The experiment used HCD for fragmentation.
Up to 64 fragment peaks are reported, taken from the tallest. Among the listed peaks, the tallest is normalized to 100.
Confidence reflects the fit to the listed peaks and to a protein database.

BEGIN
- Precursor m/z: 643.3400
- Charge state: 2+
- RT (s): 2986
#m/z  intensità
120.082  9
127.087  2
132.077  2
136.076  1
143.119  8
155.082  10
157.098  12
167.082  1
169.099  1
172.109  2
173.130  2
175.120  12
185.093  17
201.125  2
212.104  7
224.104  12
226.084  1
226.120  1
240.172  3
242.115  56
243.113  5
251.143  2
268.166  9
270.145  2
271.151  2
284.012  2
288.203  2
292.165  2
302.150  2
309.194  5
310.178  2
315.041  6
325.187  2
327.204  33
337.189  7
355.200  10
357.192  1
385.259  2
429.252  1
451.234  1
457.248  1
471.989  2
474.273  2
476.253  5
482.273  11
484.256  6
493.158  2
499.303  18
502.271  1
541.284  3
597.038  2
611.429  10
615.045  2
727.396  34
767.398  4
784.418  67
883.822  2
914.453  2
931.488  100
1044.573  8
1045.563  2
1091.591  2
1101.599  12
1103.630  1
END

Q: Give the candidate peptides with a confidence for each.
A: SPGIFGPMPNLR, high

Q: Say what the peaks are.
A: 120.082 -> immonium F; 127.087 -> int. PG-CO; 155.082 -> int. PG; 157.098 -> a(2); 167.082 -> b(2)-H2O; 175.120 -> y(1); 185.093 -> b(2); 212.104 -> int. PN; 224.104 -> b(3)-H2O; 242.115 -> b(3); 268.166 -> int. PGI; 288.203 -> y(2); 302.150 -> int. FGP; 325.187 -> int. PNL; 327.204 -> a(4); 337.189 -> b(4)-H2O; 355.200 -> b(4); 474.273 -> a(5); 482.273 -> y(4)-NH3; 484.256 -> b(5)-H2O; 499.303 -> y(4); 502.271 -> b(5); 541.284 -> b(6)-H2O; 727.396 -> y(6); 767.398 -> y(7)-NH3; 784.418 -> y(7); 914.453 -> y(8)-NH3; 931.488 -> y(8); 1044.573 -> y(9); 1101.599 -> y(10)

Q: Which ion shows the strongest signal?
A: That peak, m/z 931.488, is y(8): the last 8 residues (FGPMPNLR), charge 1+.

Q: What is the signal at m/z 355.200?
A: m/z 355.200: b(4), the first 4 residues (SPGI), charge 1+.